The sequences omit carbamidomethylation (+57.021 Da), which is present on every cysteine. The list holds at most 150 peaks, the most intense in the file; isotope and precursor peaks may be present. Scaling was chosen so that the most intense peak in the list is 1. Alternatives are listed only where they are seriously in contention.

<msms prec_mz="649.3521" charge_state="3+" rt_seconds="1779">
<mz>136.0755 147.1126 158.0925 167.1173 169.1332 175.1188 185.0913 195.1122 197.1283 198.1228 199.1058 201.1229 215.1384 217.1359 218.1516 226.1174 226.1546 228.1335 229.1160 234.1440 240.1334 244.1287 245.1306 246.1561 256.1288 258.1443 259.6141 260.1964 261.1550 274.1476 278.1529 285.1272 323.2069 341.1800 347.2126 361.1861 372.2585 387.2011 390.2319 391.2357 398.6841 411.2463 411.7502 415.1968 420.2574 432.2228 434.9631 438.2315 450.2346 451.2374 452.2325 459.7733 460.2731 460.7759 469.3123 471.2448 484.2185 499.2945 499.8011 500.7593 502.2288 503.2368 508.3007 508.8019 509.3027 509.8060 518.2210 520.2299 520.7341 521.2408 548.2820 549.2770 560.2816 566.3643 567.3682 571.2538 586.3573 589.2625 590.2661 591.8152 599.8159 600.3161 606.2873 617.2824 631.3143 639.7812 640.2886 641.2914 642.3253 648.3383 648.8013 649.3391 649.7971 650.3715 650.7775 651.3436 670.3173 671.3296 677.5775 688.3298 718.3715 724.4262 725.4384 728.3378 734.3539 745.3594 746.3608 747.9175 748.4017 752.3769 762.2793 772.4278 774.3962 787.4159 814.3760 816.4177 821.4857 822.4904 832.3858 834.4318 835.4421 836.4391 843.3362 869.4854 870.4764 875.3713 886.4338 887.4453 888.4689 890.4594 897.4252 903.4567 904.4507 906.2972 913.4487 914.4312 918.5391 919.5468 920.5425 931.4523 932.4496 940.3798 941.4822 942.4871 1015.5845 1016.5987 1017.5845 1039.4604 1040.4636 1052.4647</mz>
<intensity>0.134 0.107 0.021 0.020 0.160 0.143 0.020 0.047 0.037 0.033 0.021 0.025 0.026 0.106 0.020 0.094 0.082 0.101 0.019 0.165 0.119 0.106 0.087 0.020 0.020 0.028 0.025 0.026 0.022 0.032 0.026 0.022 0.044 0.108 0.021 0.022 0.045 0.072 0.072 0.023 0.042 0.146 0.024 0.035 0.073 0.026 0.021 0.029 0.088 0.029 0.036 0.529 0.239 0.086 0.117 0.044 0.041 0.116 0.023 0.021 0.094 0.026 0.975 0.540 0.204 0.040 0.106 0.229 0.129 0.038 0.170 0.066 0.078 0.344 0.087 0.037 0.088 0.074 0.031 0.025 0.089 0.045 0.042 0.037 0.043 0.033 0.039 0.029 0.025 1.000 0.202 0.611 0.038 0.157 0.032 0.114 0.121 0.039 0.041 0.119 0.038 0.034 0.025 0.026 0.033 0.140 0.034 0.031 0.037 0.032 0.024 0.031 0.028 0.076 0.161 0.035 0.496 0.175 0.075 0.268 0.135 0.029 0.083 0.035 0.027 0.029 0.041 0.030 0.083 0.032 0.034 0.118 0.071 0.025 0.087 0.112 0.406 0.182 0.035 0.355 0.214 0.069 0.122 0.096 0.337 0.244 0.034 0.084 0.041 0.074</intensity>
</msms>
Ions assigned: 147.11 is y1+ +K; 372.26 is y3+ +PK; 469.31 is y4+ +P; 566.36 is y5+ +P; 724.43 is y7+ +SA; 821.49 is y8+ +P; 411.25 is y8++; 918.54 is y9+ +P; 459.77 is y9++; 1015.58 is y10+ +P; 508.30 is y10++; 244.13 is b2+ +N[+0.9840]K; 341.18 is b3+ +P; 745.36 is b7+; 832.39 is b8+ +S; 931.45 is b9+ +V; 499.29 is y10-H2O++; 226.12 is b2-H2O+; 814.38 is b8-H2O+; 913.45 is b9-H2O+; 914.43 is b9-NH3+; 903.46 is a9+; 167.12 is internal-PP-CO; 169.13 is internal-VP-CO; 185.09 is internal-PS; 195.11 is internal-PP; 197.13 is internal-VP; 226.15 is internal-KP; 256.13 is internal-PSA; 323.21 is internal-PPK; 391.24 is internal-VPPP; 415.20 is internal-PGPY; 420.26 is internal-PPPK; 450.23 is internal-PPPSA; 502.23 is internal-PGPYS; 589.26 is internal-PGPYSS; 136.08 is immonium Y; 411.75 is y8++ isotope; 451.24 is internal-PPPSA isotope; 460.27 is y9++ isotope; 460.78 is y9++ 2nd isotope; 499.80 is y10-H2O++ isotope; 503.24 is internal-PGPYS isotope; 508.80 is y10++ isotope; 509.30 is y10++ 2nd isotope; 509.81 is y10++ 3rd isotope; 567.37 is y5+ isotope; 590.27 is internal-PGPYSS isotope; 746.36 is b7+ isotope; 822.49 is y8+ isotope; 919.55 is y9+ isotope; 920.54 is y9+ 2nd isotope; 932.45 is b9+ isotope
Best candidate: N[+0.9840]KPGPYSSVPPPSAPPPKK, very strong, 99%
Chemical formula: C90H140N22O26; Theoretical neutral mass: 1945.0309 Da; Precursor mass error: +1.8 ppm; Matched intensity: 52%; Bonds covered: 12 of 18; Source protein: Nucleolar and coiled-body phosphoprotein 1 (NOLC1, Q14978); Taxon: Homo sapiens; Observed mass: 1945.034 Da; Order taken from the database: N1-K2, G4-S7, S13-A14, P17-K18

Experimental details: The sample is from Homo sapiens. Sample conditions: method: label-free. Digestion was done with trypsin. Ions fragmented via HCD.